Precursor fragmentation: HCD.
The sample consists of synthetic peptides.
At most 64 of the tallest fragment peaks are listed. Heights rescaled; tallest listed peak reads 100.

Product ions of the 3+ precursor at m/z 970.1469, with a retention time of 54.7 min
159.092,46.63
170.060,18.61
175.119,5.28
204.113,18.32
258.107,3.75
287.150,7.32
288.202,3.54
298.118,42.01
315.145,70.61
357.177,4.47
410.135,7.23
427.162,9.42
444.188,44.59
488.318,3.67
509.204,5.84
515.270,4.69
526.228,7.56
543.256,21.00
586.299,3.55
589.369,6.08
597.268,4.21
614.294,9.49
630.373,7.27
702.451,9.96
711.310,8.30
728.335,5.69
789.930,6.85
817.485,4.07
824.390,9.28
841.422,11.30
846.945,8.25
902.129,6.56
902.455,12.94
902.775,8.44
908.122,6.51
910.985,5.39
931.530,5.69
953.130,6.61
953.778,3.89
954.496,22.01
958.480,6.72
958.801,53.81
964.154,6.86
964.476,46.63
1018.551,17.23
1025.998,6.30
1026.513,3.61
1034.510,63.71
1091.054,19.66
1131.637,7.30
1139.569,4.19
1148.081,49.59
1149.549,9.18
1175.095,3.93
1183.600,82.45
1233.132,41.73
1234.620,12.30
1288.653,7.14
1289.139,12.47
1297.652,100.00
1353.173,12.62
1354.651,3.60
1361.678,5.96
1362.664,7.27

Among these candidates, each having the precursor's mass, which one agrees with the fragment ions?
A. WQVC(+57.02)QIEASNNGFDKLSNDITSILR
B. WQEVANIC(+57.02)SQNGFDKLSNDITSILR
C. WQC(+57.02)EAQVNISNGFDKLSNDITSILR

Best fit: B

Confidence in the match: 0.99
Ion assignments:
y_23++	1297.65
y_21++	1183.60
b_2	315.15
y_18++	1034.51
y_20++	1148.08
immonium W	159.09
precursor-NH3+++	964.48
b_3	444.19
b_2-NH3	298.12
y_22++	1233.13
y_17++	954.50
b_4	543.26
y_19++	1091.05
y_9	1018.55
y_16-NH3++	902.46
y_24-NH3++	1353.17
y_23-NH3++	1289.14
b_7	841.42
y_6	702.45
b_5	614.29
b_3-NH3	427.16
b_7-NH3	824.39
b_6-NH3	711.31
y_15++	846.95
b_4-NH3	526.23
a_2	287.15
y_10	1131.64
y_11++	630.37
y_23-H2O++	1288.65
precursor-H2O+++	964.15
y_14++	789.93
y_24+++	908.12
y_18-NH3++	1026.00
y_5	589.37
y_24++	1361.68
b_6	728.34
y_8	931.53
y_16++	910.99
y_1	175.12
int. QEV	357.18
b_5-NH3	597.27
y_20-NH3++	1139.57
y_7	817.49
y_21-NH3++	1175.10
int. QE	258.11
y_4	488.32
a_5	586.30
y_2	288.20